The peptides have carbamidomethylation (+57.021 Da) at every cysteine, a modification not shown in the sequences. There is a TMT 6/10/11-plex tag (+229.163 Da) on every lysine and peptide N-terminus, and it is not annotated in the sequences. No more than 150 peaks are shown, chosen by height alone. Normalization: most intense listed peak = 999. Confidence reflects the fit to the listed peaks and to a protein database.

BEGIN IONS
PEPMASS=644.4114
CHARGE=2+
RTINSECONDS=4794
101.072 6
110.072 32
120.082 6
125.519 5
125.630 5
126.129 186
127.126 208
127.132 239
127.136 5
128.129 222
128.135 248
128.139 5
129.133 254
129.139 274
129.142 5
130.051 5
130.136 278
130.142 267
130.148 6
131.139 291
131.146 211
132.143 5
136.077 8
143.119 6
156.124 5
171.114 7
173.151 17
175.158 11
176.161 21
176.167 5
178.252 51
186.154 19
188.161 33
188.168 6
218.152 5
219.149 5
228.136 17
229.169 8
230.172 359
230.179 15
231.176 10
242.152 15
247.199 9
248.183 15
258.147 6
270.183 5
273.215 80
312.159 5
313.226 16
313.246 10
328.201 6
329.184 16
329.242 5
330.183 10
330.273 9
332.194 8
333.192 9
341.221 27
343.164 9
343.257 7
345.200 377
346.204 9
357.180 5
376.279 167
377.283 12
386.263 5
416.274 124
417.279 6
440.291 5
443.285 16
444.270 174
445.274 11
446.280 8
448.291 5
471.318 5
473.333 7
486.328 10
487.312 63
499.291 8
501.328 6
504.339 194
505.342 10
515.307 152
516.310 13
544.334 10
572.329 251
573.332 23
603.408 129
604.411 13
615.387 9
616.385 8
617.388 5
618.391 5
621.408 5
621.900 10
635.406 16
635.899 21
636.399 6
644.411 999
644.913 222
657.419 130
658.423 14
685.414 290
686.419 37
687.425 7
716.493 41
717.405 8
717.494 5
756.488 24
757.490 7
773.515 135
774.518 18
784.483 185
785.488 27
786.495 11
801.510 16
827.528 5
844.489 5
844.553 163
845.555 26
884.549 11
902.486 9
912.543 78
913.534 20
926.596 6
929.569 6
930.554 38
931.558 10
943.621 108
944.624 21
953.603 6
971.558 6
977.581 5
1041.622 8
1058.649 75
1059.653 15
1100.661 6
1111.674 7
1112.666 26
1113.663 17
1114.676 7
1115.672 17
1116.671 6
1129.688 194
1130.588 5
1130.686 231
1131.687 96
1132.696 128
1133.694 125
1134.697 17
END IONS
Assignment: DVAGLVQK (prob. 0.99)
Modifications: only the fixed ones | Formula: C52[13C]8H104N12[15N]2O16 | Explained intensity: 82% | Bond coverage: 7 of 7 | Protein: Methyl-accepting chemotaxis sensory transducer (Dhaf_4430, B8FVN3) | Order not shown by the fragments: none
Identified fragments: 376.279: y1, 504.339: y2, 603.408: y3, 716.493: y4, 773.515: y5, 844.553: y6, 943.621: y7, 345.200: b1, 444.270: b2, 515.307: b3, 572.329: b4, 685.414: b5, 784.483: b6, 912.543: b7, 486.328: y2-18, 756.488: y5-17, 827.528: y6-17, 926.596: y7-17, 416.274: a2, 487.312: a3, 544.334: a4, 657.419: a5, 884.549: a7, 635.406: parent-18^2+, 635.899: parent-17^2+, 644.411: parent^2+, 143.119: VA-28 internal, 171.114: VA internal, 228.136: VQ internal, 242.152: AGL internal, 270.183: GLV internal, 341.221: LVQ internal, 101.072: imm Q, 230.172: whole tag, 126.129: tag reporter, 127.126: tag reporter, 127.132: tag reporter, 127.136: tag reporter, 128.129: tag reporter, 128.135: tag reporter, 128.139: tag reporter, 129.133: tag reporter, 129.139: tag reporter, 129.142: tag reporter, 130.136: tag reporter, 130.142: tag reporter, 130.148: tag reporter, 131.139: tag reporter, 131.146: tag reporter, 132.143: tag reporter isotope, 231.176: whole tag isotope, 346.204: b1 isotope, 377.283: y1 isotope, 417.279: a2 isotope, 445.274: b2 isotope, 505.342: y2 isotope, 516.310: b3 isotope, 573.332: b4 isotope, 604.411: y3 isotope, 636.399: parent-17^2+ isotope, 644.913: parent^2+ isotope, 658.423: a5 isotope, 686.419: b5 isotope, 687.425: b5 2nd isotope, 717.494: y4 isotope, 757.490: y5-17 isotope, 774.518: y5 isotope, 785.488: b6 isotope, 786.495: b6 2nd isotope, 845.555: y6 isotope, 944.624: y7 isotope

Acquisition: The sample comes from Desulfitobacterium hafniense DCB-2. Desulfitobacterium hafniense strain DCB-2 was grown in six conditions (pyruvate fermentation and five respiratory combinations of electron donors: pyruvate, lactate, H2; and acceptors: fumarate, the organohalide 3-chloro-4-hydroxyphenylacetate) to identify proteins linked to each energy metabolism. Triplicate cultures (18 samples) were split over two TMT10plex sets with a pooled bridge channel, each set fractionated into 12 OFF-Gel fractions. Experimental condition: strain: DCB-2; material: cells; extract: OFF-Gel peptide fraction; fraction: 05. The proteins were cleaved with trypsin. Acquisition details: instrument Orbitrap Fusion Lumos, fragmentation HCD.